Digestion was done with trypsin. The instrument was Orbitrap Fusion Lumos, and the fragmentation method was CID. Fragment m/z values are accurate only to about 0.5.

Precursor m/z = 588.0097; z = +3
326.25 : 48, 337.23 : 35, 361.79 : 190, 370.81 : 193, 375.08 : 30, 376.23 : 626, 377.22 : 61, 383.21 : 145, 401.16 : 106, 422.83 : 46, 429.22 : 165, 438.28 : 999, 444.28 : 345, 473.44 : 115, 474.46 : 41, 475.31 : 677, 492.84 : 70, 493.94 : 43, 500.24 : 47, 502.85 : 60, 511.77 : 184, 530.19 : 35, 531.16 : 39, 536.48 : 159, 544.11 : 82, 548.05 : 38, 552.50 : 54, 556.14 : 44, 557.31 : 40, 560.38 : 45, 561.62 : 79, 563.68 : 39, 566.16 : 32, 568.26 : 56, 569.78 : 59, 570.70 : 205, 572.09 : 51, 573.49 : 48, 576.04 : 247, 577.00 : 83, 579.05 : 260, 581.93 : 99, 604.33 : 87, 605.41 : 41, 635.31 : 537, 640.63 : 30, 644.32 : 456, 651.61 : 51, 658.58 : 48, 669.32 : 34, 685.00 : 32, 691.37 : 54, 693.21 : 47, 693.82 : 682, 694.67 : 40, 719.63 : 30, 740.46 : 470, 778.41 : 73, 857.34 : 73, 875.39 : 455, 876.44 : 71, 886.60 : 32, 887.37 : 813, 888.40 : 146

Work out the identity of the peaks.
y6 2+	438.28
b7	887.37
b12 2+	693.82
y2	475.31
y1	376.23
b11-H2O 2+	635.31
b6	740.46
b11 2+	644.32
y6	875.39
b7 2+	444.28
b10-H2O 2+	570.70
b6 2+	370.81
b6-H2O 2+	361.79
y7 2+	511.77
y6-H2O 2+	429.22
b9 2+	536.48
b7 M+1	888.40
precursor-H2O 3+	581.93
y3	604.33
y5	778.41
y6 M+1	876.44
y1 M+1	377.22
b4	568.26
y4	691.37
y3 M+1	605.41
b5	669.32

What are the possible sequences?
[TMT6plex]-GPLATAFPSSEVK[TMT6plex], probability 0.99

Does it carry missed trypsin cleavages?
No.

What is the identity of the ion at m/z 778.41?
m/z 778.41 corresponds to y5, i.e. the last 5 residues (SSEVK), charge 1+.